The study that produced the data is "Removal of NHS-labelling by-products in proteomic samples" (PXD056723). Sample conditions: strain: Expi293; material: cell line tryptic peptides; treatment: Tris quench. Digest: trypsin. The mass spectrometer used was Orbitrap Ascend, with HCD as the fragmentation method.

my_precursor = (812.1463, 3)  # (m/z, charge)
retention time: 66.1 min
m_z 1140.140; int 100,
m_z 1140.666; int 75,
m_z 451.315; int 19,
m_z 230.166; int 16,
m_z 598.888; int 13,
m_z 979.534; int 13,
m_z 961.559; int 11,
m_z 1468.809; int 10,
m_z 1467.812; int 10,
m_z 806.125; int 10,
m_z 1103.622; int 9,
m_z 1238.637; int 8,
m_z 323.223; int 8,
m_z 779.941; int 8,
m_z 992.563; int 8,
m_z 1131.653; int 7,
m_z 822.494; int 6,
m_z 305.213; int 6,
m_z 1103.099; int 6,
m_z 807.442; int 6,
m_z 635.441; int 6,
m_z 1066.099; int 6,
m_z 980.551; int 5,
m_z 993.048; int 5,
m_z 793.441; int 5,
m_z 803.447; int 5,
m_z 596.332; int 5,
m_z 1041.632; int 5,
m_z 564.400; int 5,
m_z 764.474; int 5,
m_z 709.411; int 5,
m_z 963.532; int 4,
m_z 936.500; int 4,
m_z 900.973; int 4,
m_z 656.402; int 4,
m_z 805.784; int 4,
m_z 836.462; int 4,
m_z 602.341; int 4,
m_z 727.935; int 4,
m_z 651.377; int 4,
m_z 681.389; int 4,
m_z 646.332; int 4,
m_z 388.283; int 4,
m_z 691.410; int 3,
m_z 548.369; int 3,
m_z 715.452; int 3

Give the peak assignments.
{"y1+ +K(tmtpro)": 451.315, "y2+ +L": 564.400, "y3+ +A": 635.441, "y4+ +E": 764.474, "y5++ +K(tmtpro)": 598.888, "y6++ +D": 656.402, "b3+ +(tmtpro)-GFS": 596.332, "b4+ +L": 709.411, "b5+ +L": 822.494, "b9+": 1238.637, "b13++": 992.563, "intact tag": 305.213}

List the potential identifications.
#1 (tmtpro)-GFSLLATEDK(tmtpro)EALK(tmtpro), 99%

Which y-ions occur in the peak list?
y1, y2, y3, y4, y5 and y6.

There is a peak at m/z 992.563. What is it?
You are looking at b13++ at m/z 992.563, which corresponds to the first 13 residues (GFSLLATEDKEAL), charge 2+.

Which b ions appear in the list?
b3, b4, b5, b9 and b13.

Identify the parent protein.
Poly [ADP-ribose] polymerase 1 (PARP1, P09874, Homo sapiens), residues 183 to 196.